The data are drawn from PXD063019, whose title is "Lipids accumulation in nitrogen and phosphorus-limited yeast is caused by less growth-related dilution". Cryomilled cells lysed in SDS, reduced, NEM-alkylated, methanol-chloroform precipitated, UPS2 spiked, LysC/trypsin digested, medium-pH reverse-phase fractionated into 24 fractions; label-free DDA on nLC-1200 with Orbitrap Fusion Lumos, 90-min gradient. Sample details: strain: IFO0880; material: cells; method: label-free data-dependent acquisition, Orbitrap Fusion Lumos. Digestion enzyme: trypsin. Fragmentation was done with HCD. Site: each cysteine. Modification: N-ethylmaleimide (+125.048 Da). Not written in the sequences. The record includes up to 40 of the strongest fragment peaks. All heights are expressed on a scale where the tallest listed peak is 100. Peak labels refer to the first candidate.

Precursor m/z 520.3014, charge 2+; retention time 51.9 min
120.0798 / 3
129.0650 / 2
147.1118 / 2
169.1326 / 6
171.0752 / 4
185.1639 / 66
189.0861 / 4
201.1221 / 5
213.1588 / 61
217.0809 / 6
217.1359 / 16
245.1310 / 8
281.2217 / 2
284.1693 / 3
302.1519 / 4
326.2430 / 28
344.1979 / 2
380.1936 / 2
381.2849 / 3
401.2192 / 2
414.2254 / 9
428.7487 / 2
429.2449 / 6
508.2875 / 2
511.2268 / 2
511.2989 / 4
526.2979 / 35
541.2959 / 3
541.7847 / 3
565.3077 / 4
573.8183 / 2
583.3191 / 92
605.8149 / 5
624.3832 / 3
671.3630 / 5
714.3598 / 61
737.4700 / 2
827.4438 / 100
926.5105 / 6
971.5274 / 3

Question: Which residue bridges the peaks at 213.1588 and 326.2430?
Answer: The gap comes to 113.0842. The residue that fits is leucine or isoleucine (L/I), residue mass 113.0841.

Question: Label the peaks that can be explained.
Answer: 129.07: internal GA, 147.11: y1, 185.16: a2, 213.16: b2, 217.14: internal LM-CO, 245.13: internal LM, 302.15: internal LMG, 326.24: b3, 344.20: internal VLM, 380.19: internal PPGAG, 401.22: internal VLMG, 414.23: y9^2+, 429.24: y5, 511.30: p-H2O^2+, 526.30: y6, 583.32: y7, 714.36: y8, 827.44: y9, 926.51: y10

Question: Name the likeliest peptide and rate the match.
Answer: LVLMGPPGAGK (secure)